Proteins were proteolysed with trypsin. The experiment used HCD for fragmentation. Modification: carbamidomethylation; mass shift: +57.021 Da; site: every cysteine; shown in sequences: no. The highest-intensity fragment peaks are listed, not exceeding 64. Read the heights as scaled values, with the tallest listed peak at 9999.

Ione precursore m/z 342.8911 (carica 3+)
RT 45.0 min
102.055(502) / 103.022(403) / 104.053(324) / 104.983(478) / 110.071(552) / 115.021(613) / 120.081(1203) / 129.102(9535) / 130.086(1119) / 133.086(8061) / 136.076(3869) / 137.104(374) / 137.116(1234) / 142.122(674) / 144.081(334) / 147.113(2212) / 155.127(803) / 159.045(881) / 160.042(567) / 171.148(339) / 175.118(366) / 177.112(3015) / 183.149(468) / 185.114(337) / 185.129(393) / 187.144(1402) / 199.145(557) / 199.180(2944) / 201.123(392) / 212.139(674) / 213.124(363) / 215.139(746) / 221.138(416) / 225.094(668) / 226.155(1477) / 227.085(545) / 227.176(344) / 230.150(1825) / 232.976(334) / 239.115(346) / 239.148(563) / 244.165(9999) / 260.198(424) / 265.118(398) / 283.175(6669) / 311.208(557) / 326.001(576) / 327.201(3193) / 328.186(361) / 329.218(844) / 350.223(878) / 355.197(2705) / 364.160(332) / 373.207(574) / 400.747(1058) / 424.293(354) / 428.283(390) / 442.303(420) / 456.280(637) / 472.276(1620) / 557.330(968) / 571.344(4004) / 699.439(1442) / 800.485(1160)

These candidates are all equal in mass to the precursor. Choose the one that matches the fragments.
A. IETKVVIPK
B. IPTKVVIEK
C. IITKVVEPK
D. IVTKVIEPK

Option: C; peptide: IITKVVEPK.

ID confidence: 99%
Assigned peaks: 102.055 (immonium E) | 129.102 (y1-H2O) | 130.086 (y1-NH3) | 147.113 (y1) | 199.180 (a2) | 226.155 (y2-H2O) | 227.176 (b2) | 244.165 (y2) | 311.208 (int. TKV-H2O) | 328.186 (int. VVE) | 329.218 (int. TKV) | 350.223 (y6++) | 355.197 (y3-H2O) | 373.207 (y3) | 400.747 (y7++) | 428.283 (int. TKVV) | 442.303 (int. ITKV) | 456.280 (int. KVVE) | 472.276 (y4) | 571.344 (y5) | 699.439 (y6) | 800.485 (y7)